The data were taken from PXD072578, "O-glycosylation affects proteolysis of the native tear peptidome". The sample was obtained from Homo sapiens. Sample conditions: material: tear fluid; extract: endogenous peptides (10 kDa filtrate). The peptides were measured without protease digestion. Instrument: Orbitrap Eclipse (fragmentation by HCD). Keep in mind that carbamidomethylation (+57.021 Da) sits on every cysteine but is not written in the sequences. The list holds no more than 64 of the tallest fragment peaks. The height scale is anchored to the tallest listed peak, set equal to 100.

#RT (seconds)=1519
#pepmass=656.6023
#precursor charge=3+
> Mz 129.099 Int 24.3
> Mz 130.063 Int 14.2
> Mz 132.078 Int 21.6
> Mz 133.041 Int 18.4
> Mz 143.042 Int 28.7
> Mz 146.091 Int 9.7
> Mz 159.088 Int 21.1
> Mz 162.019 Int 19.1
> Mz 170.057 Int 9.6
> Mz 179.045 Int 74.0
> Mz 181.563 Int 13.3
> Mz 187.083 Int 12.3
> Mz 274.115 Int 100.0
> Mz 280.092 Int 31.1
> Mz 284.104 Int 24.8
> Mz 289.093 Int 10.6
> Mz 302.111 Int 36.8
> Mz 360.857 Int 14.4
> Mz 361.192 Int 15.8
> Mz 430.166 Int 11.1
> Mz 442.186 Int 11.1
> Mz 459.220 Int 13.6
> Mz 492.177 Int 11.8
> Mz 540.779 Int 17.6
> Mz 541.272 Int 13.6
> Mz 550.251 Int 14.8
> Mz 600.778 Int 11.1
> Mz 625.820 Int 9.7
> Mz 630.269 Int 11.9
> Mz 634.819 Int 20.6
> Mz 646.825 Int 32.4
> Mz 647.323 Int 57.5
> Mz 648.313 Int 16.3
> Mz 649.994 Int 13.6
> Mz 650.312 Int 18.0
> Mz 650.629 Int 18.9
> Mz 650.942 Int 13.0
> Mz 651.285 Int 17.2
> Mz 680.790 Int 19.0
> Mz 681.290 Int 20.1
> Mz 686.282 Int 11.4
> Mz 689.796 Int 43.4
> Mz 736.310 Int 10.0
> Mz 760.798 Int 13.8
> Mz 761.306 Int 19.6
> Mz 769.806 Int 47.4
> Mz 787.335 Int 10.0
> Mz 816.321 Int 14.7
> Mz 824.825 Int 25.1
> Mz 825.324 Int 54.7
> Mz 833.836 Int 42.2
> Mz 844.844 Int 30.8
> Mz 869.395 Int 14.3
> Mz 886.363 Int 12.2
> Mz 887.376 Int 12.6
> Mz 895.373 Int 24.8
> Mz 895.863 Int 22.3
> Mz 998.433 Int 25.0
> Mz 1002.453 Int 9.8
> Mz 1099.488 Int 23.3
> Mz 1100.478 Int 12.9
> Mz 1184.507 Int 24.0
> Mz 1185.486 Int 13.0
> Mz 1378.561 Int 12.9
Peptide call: DWQCPGKKRCCPDTC [99%]
Precursor mass error: -2.8 ppm; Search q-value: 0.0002; Source protein: Antileukoproteinase (SLPI, P03973); Precursor neutral mass: 1966.785 Da; Order not shown by the fragments: D1-W2, P5-C11
Identified fragments:
- 133.041: imm. C(cam)
- 159.088: imm. W
- 179.045: y1
- 274.115: a2
- 280.092: y2
- 284.104: b2-H2O
- 289.093: internal QC
- 302.111: b2
- 430.166: b3
- 492.177: y4
- 680.790: y11-H2O++
- 681.290: y11-NH3++
- 689.796: y11++
- 760.798: y12-H2O++
- 761.306: y12-NH3++
- 769.806: y12++
- 787.335: b12++
- 824.825: y13-H2O++
- 825.324: y13-NH3++
- 833.836: y13++
- 844.844: b13++
- 886.363: b14-H2O++
- 895.373: b14++
- 1378.561: y11